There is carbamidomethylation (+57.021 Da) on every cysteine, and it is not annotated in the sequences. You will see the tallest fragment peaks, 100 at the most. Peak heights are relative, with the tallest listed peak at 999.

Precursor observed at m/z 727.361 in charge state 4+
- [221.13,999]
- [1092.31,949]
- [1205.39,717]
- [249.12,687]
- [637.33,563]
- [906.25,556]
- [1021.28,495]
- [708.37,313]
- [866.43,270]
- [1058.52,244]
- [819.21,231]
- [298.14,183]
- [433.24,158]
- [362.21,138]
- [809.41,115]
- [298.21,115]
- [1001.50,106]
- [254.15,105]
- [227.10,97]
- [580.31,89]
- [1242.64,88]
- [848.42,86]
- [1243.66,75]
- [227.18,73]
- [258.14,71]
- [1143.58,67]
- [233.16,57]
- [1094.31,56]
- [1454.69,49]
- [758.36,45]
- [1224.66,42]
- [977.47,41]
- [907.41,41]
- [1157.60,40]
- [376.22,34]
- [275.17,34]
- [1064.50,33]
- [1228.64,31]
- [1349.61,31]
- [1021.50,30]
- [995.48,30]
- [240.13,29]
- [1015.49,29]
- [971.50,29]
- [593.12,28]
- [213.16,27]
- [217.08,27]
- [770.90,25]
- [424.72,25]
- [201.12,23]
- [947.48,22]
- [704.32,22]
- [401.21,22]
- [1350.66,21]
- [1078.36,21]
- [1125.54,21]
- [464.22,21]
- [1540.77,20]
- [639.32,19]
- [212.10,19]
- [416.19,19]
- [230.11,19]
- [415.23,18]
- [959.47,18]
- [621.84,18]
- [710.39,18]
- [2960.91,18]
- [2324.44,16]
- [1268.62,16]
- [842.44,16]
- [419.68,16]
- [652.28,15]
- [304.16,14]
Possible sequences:
#1 ATVEDELKEKVPEAPSTSEGTAGFGTQK	99%
Elemental formula: C124H200N32O48 | Share of listed intensity explained: 29% | Backbone bonds with an ion: 14 of 27 | Neutral mass: 2905.415 Da
Ion assignments: 212.10 [internal GTA-18], 230.11 [internal GTA], 254.15 [b3-18], 258.14 [y2-17], 275.17 [y2], 298.14 [internal PEA], 376.22 [y3], 401.21 [b4], 415.23 [y4-18], 424.72 [y9-18^2], 433.24 [y4], 580.31 [y5], 621.84 [b11^2], 637.33 [y6], 708.37 [y7], 758.36 [b7], 809.41 [y8], 848.42 [y9-18], 866.43 [y9], 947.48 [b18-18^2], 977.47 [y10-18], 995.48 [y10], 1015.49 [b9], 1064.50 [y11-18], 1143.58 [b10], 1224.66 [b11-18], 1242.64 [b11], 1349.61 [y14-18]

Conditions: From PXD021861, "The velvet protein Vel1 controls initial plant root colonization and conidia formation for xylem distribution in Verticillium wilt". The biological material was derived from Verticillium dahliae JR2. The study characterises the four velvet proteins of the plant-pathogenic fungus Verticillium dahliae (Vel1, Vel2, Vel3, Vos1) in development, secondary metabolism and tomato infection. For the proteomics part, GFP-tagged velvet proteins were affinity-purified from vegetative mycelium with GFP-Trap beads and compared with free GFP and wild-type controls to find interaction partners. The sample: strain: JR2; material: mycelium; medium: potato dextrose medium; time: 72 h growth; extract: GFP-Trap affinity pull-down. The proteins were cleaved with trypsin. The spectra were recorded on Q Exactive HF. The peak lists were processed by MaxQuant, which moves fragments of known charge to their 1+ m/z.